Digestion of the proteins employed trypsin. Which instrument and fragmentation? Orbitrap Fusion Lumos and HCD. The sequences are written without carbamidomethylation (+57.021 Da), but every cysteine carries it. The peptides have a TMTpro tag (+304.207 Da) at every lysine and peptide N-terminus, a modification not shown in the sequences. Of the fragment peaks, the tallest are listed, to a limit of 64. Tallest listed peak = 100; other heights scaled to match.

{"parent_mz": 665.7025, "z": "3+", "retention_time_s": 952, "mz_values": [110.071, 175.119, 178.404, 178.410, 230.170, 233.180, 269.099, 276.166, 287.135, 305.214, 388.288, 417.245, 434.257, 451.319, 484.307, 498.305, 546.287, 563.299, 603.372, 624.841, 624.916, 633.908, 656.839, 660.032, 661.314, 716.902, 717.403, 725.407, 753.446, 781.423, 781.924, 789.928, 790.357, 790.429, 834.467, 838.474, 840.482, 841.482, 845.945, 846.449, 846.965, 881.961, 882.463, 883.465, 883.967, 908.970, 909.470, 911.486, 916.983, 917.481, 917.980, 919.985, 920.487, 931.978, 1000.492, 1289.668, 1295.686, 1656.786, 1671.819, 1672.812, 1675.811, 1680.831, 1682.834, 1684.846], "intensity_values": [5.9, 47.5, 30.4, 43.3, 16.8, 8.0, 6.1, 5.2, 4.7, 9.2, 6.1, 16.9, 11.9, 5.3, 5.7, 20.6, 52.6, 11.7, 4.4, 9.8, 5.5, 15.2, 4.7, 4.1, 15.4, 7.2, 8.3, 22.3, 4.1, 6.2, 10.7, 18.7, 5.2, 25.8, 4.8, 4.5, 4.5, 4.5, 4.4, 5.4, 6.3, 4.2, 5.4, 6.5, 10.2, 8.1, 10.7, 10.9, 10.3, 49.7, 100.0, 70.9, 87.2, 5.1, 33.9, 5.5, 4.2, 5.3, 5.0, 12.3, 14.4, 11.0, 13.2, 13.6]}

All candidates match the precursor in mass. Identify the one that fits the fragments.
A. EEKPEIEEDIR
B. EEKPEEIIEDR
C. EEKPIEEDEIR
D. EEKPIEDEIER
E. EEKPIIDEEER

D
The matched b and y ions number 8 for A, 7 for B, 12 for C, 14 for D and 9 for E.

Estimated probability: 0.99
Ions assigned:
546.29	y4
175.12	y1
1000.49	y8
790.43	b8++ M+1
725.41	b7++
498.31	b3++
789.93	b8++
417.25	y3
661.31	y5
434.26	b1
563.30	b2
781.92	y10++ M+1
305.21	intact tag
717.40	y9++ M+1
716.90	y9++
781.42	y10++
790.36	y6
287.14	y2-NH3
603.37	b5++